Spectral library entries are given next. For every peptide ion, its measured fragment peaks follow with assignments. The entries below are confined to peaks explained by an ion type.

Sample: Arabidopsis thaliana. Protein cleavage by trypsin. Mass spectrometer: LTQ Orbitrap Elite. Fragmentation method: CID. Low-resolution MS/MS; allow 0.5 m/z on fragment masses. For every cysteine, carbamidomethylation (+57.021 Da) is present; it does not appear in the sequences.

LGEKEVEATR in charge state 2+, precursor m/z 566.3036
347.51 37.3 y3, 481.56 100.0 y8^2+, 510.11 94.7 y9^2+, 575.64 57.4 y5,
656.57 26.9 b6, 832.80 54.4 y7
Certainty: 99%

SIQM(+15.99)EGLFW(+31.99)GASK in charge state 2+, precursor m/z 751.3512
329.25 7.0 b3, 476.43 6.2 b4, 580.30 21.7 y5, 605.35 12.2 b5,
642.51 44.5 y11-H2O^2+, 651.50 100.0 y11^2+, 727.58 37.7 y6, 742.58 15.6 parent-H2O^2+,
757.58 5.6 b7-H2O, 775.68 6.1 b7, 840.70 8.1 y7, 897.70 39.3 y8,
904.56 9.6 b8-H2O, 922.52 15.6 b8, 1026.68 21.5 y9, 1140.76 4.7 b9,
1173.67 27.3 y10, 1197.70 4.6 b10, 1268.86 7.6 b11, 1301.68 7.1 y11,
1355.83 8.1 b12
Certainty: 90%

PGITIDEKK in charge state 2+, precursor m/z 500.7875
154.95 15.2 b2, 240.05 6.6 a3, 257.17 9.6 y2-H2O, 268.06 16.1 b3,
275.14 14.4 y2, 351.29 16.5 b4-H2O, 369.40 6.5 b4, 386.22 10.6 y3-H2O,
404.47 22.0 y3, 452.50 23.6 y8^2+, 464.34 18.3 b5-H2O, 482.23 6.8 b5,
491.89 100.0 parent-H2O^2+, 519.28 10.9 y4, 579.15 15.4 b6-H2O, 597.46 30.9 b6,
632.46 32.7 y5, 708.52 5.9 b7-H2O, 726.50 15.4 b7, 733.44 92.9 y6,
846.41 13.4 y7, 854.53 36.0 b8
Certainty: 99%